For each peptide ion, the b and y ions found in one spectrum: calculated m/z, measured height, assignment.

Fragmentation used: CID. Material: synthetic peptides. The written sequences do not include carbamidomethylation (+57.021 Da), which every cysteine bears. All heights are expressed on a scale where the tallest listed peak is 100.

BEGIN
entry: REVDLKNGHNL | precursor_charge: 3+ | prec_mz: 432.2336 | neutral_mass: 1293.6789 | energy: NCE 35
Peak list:
(246.14, 2) y(2)
(341.69, 7) y(6) 2+
(383.20, 2) y(3)
(398.23, 100) y(7) 2+
(440.23, 2) y(4)
(500.25, 57) b(4)
(525.28, 12) b(9) 2+
(554.27, 9) y(5)
(582.30, 6) b(10) 2+
(613.33, 5) b(5)
(682.36, 1) y(6)
END

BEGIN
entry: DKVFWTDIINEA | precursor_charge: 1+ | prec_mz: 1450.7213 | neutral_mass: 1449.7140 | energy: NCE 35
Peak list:
(490.27, 7) b(4)
(559.31, 11) y(5)
(676.35, 32) b(5)
(777.39, 36) b(6)
(892.42, 39) b(7)
(961.46, 21) y(8)
(1005.50, 64) b(8)
(1108.53, 4) y(9)
(1118.59, 100) b(9)
(1232.63, 50) b(10)
(1335.69, 11) y(11)
(1361.67, 18) b(11)
END

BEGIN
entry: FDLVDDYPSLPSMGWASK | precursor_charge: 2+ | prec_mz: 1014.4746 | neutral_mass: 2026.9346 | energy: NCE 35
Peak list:
(376.19, 2) b(3)
(475.26, 3) b(4)
(491.26, 1) y(4)
(548.28, 5) y(5)
(590.28, 2) b(5)
(679.32, 3) y(6)
(705.31, 4) b(6)
(766.36, 1) y(7)
(826.88, 1) y(15) 2+
(863.41, 76) y(8)
(868.37, 28) b(7)
(883.43, 3) y(16) 2+
(965.43, 2) b(8)
(976.49, 6) y(9)
(1052.46, 2) b(9)
(1063.52, 5) y(10)
(1160.58, 100) y(11)
(1165.54, 34) b(10)
(1323.64, 19) y(12)
(1349.63, 1) b(12)
(1438.67, 6) y(13)
(1480.67, 4) b(13)
(1537.69, 1) b(14)
(1553.69, 18) y(14)
(1652.76, 1) y(15)
(1723.77, 3) b(15)
(1794.80, 2) b(16)
(1881.84, 2) b(17)
END

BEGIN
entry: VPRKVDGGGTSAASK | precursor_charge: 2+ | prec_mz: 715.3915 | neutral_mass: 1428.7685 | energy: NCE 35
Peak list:
(234.14, 5) y(2)
(305.18, 3) y(3)
(311.16, 1) y(7) 2+
(353.23, 3) b(3)
(376.22, 5) y(4)
(463.25, 8) y(5)
(475.23, 3) y(11) 2+
(481.32, 5) b(4)
(484.27, 4) b(10) 2+
(527.79, 1) b(11) 2+
(563.30, 5) b(12) 2+
(564.30, 5) y(6)
(580.39, 12) b(5)
(598.82, 22) b(13) 2+
(617.33, 7) y(13) 2+
(642.34, 32) b(14) 2+
(665.86, 14) y(14) 2+
(678.34, 5) y(8)
(695.42, 100) b(6)
(735.36, 82) y(9)
(809.46, 4) b(8)
(850.39, 5) y(10)
(866.48, 3) b(9)
(949.46, 5) y(11)
(967.53, 4) b(10)
(1077.55, 11) y(12)
(1125.60, 10) b(12)
(1196.64, 25) b(13)
(1283.67, 4) b(14)
END

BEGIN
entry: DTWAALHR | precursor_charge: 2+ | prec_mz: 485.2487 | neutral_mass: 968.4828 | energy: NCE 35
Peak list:
(175.12, 23) y(1)
(217.08, 8) b(2)
(284.17, 2) y(5) 2+
(312.18, 36) y(2)
(377.21, 100) y(6) 2+
(398.19, 3) b(7) 2+
(403.16, 20) b(3)
(425.26, 50) y(3)
(427.74, 56) y(7) 2+
(474.20, 23) b(4)
(496.30, 90) y(4)
(545.24, 15) b(5)
(567.34, 99) y(5)
(658.32, 7) b(6)
(753.42, 29) y(6)
(795.38, 15) b(7)
END

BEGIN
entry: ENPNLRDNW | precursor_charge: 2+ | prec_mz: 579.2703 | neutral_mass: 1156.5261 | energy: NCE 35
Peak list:
(205.10, 11) y(1)
(244.09, 11) b(2)
(319.14, 5) y(2)
(341.15, 2) b(3)
(409.20, 2) y(6) 2+
(420.20, 3) b(7) 2+
(434.17, 7) y(3)
(455.19, 5) b(4)
(457.73, 100) y(7) 2+
(477.23, 13) b(8) 2+
(514.75, 5) y(8) 2+
(568.27, 11) b(5)
(590.27, 22) y(4)
(703.35, 10) y(5)
(724.37, 6) b(6)
(817.40, 4) y(6)
(839.40, 4) b(7)
(914.45, 41) y(7)
(953.44, 9) b(8)
END